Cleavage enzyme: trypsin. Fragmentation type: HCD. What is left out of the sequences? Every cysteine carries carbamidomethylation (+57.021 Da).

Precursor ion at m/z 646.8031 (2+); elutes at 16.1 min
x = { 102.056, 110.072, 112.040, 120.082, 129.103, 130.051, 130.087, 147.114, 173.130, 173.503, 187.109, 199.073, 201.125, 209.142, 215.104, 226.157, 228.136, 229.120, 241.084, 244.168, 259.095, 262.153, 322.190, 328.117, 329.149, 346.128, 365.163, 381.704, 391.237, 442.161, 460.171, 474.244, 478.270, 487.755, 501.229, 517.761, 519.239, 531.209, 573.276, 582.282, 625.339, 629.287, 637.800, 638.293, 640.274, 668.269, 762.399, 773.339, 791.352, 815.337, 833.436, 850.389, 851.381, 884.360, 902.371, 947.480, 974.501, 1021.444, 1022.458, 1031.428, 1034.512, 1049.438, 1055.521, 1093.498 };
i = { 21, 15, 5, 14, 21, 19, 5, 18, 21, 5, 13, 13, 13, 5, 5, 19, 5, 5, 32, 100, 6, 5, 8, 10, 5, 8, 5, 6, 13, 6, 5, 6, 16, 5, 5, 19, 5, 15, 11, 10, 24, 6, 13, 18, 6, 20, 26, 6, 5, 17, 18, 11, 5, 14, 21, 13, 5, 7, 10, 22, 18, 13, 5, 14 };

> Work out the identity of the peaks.
147.11 [y(1) +K] | 244.17 [y(2) +P] | 391.24 [y(3) +F] | 478.27 [y(4) +S] | 625.34 [y(5) +F] | 762.40 [y(6) +H] | 381.70 [y(6)++] | 833.44 [y(7) +A] | 947.48 [y(8) +N] | 474.24 [y(8)++] | 1034.51 [y(9) +S] | 517.76 [y(9)++] | 582.28 [y(10)++ +E] | 130.05 [b(1) +[Acetyl]-S] | 259.10 [b(2) +E] | 346.13 [b(3) +S] | 460.17 [b(4) +N] | 531.21 [b(5) +A] | 668.27 [b(6) +H] | 815.34 [b(7) +F] | 902.37 [b(8) +S] | 1049.44 [b(9) +F] | 129.10 [y(1)-H2O] | 130.09 [y(1)-NH3] | 226.16 [y(2)-H2O] | 573.28 [y(10)-H2O++] | 241.08 [b(2)-H2O] | 328.12 [b(3)-H2O] | 442.16 [b(4)-H2O] | 884.36 [b(8)-H2O] | 1031.43 [b(9)-H2O] | 102.06 [a(1)] | 640.27 [a(6)] | 1021.44 [a(9)] | 637.80 [precursor-H2O++] | 638.29 [precursor-NH3++] | 519.24 [internal-HFSF] | 110.07 [H immonium] | 120.08 [F immonium]

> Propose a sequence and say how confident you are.
[Acetyl]-SESNAHFSFPK [99%]

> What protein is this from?
Isoleucine--tRNA ligase, cytoplasmic (ILS1, P09436), residues 2 to 12.

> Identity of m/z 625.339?
mz=625.339; ion=y(5); description=the last 5 residues (FSFPK), charge 1+

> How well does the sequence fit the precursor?
The mass error is +6.4 ppm, as the calculated m/z is 646.7989.